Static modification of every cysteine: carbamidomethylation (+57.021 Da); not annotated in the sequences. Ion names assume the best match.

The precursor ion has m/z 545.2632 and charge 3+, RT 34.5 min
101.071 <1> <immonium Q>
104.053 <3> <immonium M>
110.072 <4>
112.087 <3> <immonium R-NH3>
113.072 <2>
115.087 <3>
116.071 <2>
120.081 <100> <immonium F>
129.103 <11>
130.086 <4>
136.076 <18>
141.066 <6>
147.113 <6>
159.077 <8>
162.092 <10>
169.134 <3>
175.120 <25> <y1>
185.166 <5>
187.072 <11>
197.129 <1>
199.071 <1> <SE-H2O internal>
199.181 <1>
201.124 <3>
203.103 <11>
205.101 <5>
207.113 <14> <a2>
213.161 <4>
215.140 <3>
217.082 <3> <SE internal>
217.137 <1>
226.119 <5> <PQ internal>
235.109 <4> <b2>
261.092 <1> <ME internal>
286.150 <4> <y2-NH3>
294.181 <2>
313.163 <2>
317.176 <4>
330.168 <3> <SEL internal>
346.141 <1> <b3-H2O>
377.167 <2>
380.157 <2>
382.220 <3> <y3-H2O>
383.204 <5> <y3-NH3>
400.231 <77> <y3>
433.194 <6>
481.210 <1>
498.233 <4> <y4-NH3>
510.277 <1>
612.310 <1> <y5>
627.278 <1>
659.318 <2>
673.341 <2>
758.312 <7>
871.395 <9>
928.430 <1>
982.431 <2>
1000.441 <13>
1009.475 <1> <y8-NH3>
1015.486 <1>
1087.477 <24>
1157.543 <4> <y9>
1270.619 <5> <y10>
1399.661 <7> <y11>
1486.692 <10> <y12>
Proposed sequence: FSELMEREPDPQR
Match confidence: 0.99
Mass error: +6.8 ppm | Observed mass: 1632.768 Da | Order not fixed by the main ion series: M5-E8, P9-D10, P11-Q12

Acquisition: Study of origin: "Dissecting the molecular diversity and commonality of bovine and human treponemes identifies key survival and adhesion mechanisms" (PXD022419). Proteolysis was carried out with trypsin. The instrument used was Q Exactive.